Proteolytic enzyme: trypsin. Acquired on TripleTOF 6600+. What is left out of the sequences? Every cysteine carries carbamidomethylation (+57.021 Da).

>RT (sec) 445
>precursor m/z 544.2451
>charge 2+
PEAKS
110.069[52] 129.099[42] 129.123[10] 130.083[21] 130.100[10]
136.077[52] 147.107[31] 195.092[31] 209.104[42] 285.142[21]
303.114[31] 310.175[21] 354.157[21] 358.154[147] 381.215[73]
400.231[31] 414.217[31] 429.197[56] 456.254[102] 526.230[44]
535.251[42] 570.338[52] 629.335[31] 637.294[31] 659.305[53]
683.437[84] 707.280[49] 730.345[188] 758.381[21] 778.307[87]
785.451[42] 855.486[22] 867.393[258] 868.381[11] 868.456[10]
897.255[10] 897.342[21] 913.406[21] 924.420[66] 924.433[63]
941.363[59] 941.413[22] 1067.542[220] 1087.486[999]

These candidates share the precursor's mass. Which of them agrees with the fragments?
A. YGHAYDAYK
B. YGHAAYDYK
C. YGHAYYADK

A; YGHAYDAYK. Per candidate, the matched b and y ions number 10 for A, 8 for B and 6 for C.

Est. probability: 0.99
Annotation: {"310.175": "y2", "381.215": "y3", "659.305": "y5", "730.345": "y6", "867.393": "y7", "924.420": "y8", "358.154": "b3", "707.280": "b6", "778.307": "b7", "941.363": "b8", "535.251": "precursor-H2O++", "1087.486": "precursor", "110.069": "H immonium", "136.077": "Y immonium"}